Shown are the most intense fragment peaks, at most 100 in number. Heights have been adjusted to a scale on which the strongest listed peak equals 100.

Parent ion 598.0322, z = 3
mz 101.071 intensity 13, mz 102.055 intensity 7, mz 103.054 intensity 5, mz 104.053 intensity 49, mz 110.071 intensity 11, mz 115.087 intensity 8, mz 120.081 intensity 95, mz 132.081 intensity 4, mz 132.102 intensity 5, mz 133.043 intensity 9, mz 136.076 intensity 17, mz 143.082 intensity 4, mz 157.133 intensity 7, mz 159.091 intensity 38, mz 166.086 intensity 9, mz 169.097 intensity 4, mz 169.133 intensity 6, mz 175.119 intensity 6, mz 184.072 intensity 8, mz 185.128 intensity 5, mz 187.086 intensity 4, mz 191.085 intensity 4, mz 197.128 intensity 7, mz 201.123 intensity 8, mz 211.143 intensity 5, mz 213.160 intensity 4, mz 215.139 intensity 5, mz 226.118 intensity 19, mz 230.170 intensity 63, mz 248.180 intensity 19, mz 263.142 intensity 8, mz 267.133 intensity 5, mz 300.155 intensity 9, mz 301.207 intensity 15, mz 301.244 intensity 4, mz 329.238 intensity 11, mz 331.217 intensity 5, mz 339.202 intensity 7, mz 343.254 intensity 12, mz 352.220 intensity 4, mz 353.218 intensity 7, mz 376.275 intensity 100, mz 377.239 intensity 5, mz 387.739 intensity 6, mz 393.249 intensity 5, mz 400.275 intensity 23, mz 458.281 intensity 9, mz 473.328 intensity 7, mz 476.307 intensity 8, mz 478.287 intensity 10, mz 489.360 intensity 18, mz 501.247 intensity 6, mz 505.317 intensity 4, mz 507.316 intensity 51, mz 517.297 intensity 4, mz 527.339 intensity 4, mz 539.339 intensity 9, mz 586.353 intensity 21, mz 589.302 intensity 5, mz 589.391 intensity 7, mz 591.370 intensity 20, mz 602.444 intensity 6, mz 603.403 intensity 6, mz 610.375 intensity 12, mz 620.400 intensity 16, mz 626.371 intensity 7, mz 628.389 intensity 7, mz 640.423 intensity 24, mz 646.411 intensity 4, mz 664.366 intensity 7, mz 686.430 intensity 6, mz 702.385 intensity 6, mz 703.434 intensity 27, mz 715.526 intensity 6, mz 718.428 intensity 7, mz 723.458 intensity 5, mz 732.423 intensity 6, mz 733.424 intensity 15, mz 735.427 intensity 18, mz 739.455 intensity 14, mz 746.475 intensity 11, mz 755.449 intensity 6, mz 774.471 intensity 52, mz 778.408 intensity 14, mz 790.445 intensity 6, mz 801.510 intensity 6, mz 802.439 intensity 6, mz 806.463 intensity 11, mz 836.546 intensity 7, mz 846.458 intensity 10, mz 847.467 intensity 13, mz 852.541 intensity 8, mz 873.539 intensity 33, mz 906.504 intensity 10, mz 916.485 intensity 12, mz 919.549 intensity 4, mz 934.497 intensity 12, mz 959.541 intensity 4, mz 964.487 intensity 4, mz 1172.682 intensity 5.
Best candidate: (+229.16)-VFLGGAVLADIMK(+229.16), probability 99%
Elemental formula: C78[13C]8H144N16[15N]2O20S; Protein's organism: Oreochromis niloticus; Cleavage: one end was not made by the enzyme; Residues the ladder does not order: none
Assigned peaks:
* 376.275 = y1
* 120.081 = immonium F
* 230.170 = cleaved tag
* 774.471 = b6
* 507.316 = y2
* 104.053 = immonium M
* 873.539 = b7
* 703.434 = b5
* 735.427 = y4
* 620.400 = y3
* 329.238 = b1
* 746.475 = a6
* 806.463 = y5
* 300.155 = internal LAD
* 476.307 = b2
* 589.391 = b3
* 732.423 = y12^2
* 1172.682 = b10
* 301.244 = a1
* 646.411 = b4
* 919.549 = y6

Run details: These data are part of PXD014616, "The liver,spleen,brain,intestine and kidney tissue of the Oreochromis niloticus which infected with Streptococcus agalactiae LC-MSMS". This one is from Oreochromis niloticus niloticus. Experimental condition: fraction: 10. The proteins underwent trypsin digestion. Instrument: Q Exactive; fragmentation: HCD.